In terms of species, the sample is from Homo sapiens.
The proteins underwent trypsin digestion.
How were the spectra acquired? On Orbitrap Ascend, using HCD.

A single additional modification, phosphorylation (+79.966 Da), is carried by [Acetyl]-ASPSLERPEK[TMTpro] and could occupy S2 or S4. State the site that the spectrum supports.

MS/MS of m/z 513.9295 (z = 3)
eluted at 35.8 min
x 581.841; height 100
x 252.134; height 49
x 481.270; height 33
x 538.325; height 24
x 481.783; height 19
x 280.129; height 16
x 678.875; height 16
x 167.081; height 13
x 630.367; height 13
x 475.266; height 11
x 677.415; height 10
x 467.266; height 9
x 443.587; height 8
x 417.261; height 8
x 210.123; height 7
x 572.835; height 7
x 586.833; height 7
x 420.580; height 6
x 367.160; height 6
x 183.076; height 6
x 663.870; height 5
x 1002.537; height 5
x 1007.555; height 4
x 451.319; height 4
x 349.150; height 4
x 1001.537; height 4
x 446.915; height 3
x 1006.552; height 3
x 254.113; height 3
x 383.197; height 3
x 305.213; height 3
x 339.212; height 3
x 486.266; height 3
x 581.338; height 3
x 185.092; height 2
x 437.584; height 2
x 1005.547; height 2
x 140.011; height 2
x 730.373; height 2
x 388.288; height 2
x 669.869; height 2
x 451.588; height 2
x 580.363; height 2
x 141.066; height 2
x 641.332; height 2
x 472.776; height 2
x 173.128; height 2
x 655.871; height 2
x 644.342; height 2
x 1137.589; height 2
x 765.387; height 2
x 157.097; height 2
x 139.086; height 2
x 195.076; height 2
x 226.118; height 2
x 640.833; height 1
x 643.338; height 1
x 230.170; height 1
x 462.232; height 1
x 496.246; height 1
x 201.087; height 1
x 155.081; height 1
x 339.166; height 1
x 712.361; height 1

Modification at S2 explains y7(2+) at 581.841 and y8(2+) at 630.367; modification at S4 does not. The modification sits at S2, so the peptide is [Acetyl]-AS[Phospho]PSLERPEK[TMTpro].

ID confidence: 98%
Ion assignments: {"157.097": "PS-CO internal", "167.081": "PS-H2O internal", "183.076": "b2-H3PO4", "185.092": "PS internal", "280.129": "b3-H3PO4", "305.213": "whole tag", "339.212": "y3(2+)", "367.160": "b4-H3PO4", "383.197": "b7-H3PO4(2+)", "417.261": "y4(2+)", "420.580": "y8(3+)", "451.319": "y1", "472.776": "y5-H2O(2+)", "481.270": "precursor-H3PO4(3+)", "481.783": "y5(2+)", "486.266": "SLER internal", "496.246": "b9-H3PO4(2+)", "538.325": "y6(2+)", "572.835": "y7-H2O(2+)", "580.363": "y2", "581.841": "y7(2+)", "630.367": "y8(2+)", "677.415": "y3", "765.387": "b7-H3PO4"}